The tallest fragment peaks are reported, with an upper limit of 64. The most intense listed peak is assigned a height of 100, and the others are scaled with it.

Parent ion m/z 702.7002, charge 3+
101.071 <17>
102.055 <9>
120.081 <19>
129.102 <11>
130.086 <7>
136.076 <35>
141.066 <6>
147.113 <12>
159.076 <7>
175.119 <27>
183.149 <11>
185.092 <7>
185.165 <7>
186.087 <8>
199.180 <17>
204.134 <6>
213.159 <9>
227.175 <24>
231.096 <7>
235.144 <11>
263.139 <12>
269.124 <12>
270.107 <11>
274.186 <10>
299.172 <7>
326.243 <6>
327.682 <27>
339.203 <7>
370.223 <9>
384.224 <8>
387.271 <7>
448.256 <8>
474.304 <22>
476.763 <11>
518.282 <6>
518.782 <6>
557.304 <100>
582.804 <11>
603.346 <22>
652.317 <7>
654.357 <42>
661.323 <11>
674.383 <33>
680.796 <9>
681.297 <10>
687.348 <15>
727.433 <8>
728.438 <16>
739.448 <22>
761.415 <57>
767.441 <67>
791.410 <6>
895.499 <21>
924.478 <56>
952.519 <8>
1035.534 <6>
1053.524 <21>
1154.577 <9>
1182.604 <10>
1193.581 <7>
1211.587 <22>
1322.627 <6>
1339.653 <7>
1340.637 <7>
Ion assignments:
175.119 y1 +R
274.186 y2 +V
387.271 y3 +L
474.304 y4 +S
603.346 y5 +E
674.383 y6 +A
761.415 y7 +S
924.478 y8 +Y
1053.524 y9 +E
1154.577 y10 +T
1211.587 y11 +G
1339.653 y12 +Q
557.304 b5
654.357 b6 +P
327.682 b6²⁺
767.441 b7 +I
384.224 b7²⁺
895.499 b8 +Q
448.256 b8²⁺
952.519 b9 +G
476.763 b9²⁺
1182.604 b11 +TE
1193.581 y11-H2O
1322.627 y12-NH3
661.323 y12-H2O²⁺
518.282 b10-H2O²⁺
582.804 b11-H2O²⁺
739.448 a7
141.066 int GT-H2O
159.076 int GT
185.165 int LV-CO
186.087 int QG
213.159 int LV
231.096 int TE
299.172 int IQG
339.203 int PIQ
101.071 imm. Q
102.055 imm. E
136.076 imm. Y
518.782 b10-H2O²⁺ isotope
Possible peptides:
  RALTDPIQGTEYSAESLVR	0.99
Formula: C90H148N26O32
Calculated mass: 2105.0753 Da

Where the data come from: Species of origin: Homo sapiens. Recorded for this sample: material: colorectal tissue, microdissected cells (FFPE); clinical group: adenoma. Digestion of the proteins employed trypsin. Fragmented using HCD.